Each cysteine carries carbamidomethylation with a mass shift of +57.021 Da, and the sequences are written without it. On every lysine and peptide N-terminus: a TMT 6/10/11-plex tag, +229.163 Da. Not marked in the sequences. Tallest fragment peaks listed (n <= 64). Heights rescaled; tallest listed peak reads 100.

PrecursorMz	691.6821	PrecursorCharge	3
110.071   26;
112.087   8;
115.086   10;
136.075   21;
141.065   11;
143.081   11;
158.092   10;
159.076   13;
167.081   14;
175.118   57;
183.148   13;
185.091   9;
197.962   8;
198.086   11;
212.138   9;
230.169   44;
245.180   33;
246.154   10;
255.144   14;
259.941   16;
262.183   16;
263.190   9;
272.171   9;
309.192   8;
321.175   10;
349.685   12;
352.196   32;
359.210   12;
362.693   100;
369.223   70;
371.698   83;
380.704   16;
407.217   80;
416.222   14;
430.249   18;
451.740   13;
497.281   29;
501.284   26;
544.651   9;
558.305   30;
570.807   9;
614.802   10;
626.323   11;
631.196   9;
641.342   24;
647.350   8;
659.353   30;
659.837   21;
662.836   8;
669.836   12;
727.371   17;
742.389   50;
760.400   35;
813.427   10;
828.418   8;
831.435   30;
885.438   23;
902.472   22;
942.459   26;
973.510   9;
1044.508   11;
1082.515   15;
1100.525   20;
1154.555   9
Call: EAAGTTAAAGTGGTTEQPPR
Conf.: very high, 99%
Could also be: none
PTMs: only the fixed ones
Error: -4.5 ppm
Intensity explained: 53%
Cleavages seen: 18 of 19
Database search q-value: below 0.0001
Protein: U4/U6.U5 tri-snRNP-associated protein 1 (Sart1, Q9Z315)
Taxon: Mus musculus
Neutral mass: 2072.024 Da
Ions assigned: {"175.118": "y1", "272.171": "y2", "369.223": "y3", "497.281": "y4", "626.323": "y5", "727.371": "y6", "828.418": "y7", "885.438": "y8", "942.459": "y9", "1100.525": "y11", "359.210": "b1", "430.249": "b2", "501.284": "b3", "558.305": "b4", "659.353": "b5", "760.400": "b6", "831.435": "b7", "902.472": "b8", "973.510": "b9", "158.092": "y1-17", "255.144": "y2-17", "352.196": "y3-17", "1082.515": "y11-18", "641.342": "b5-18", "742.389": "b6-18", "813.427": "b7-18", "115.086": "AA-28 internal", "141.065": "GT-18 internal", "143.081": "AA internal", "159.076": "GT internal", "112.087": "immonium R-17", "230.169": "cleaved tag"}

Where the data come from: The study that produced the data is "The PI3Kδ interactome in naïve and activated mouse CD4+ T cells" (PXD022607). The sample analysed here came from Mus musculus. Sample details: material: CD4+ T cell blasts; extract: streptavidin affinity purification; mixed: p110δ-AviTag vs control pull-down, unstimulated vs TCR-stimulated. Proteins were proteolysed with trypsin. Spectra were acquired by HCD fragmentation; the instrument was Q Exactive Plus.